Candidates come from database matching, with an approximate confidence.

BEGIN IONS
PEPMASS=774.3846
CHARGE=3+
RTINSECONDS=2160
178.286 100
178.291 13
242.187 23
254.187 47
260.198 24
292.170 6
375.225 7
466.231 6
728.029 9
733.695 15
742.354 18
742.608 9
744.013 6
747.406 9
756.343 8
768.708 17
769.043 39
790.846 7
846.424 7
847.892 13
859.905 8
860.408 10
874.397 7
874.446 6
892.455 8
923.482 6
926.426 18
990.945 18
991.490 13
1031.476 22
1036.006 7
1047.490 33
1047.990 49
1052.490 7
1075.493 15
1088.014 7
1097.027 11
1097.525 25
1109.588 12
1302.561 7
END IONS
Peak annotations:
| m/z | ion |
|---|---|
| 260.198 | y(2) |
| 375.225 | y(3) |
| 846.424 | y(8) |
| 1075.493 | y(10) |
| 790.846 | y(15)^2+ |
| 926.426 | y(18)^2+ |
| 990.945 | y(19)^2+ |
| 1047.490 | y(20)^2+ |
| 1097.027 | y(21)^2+ |
| 1109.588 | b(11) |
| 859.905 | b(17)^2+ |
| 1031.476 | b(20)^2+ |
| 1088.014 | b(21)^2+ |
| 242.187 | y(2)-H2O |
| 874.397 | y(17)-NH3^2+ |
| 768.708 | parent-NH3^3+ |
| 769.043 | parent-NH3^3+ isotope |
| 860.408 | b(17)^2+ isotope |
| 1047.990 | y(20)^2+ isotope |
| 1097.525 | y(21)^2+ isotope |
Candidates:
#1 KVLESAIAN[Ammonia-loss]AEHNDGADIDDLK (prob. 70%)
Measured neutral mass: 2320.132 Da

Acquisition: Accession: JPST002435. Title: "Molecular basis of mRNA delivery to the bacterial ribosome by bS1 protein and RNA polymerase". Origin (species): Escherichia coli. Sample details: fraction: peptide SEC fraction 8. Protein digestion was performed with trypsin. How were the spectra acquired? On Orbitrap Fusion Lumos, using HCD.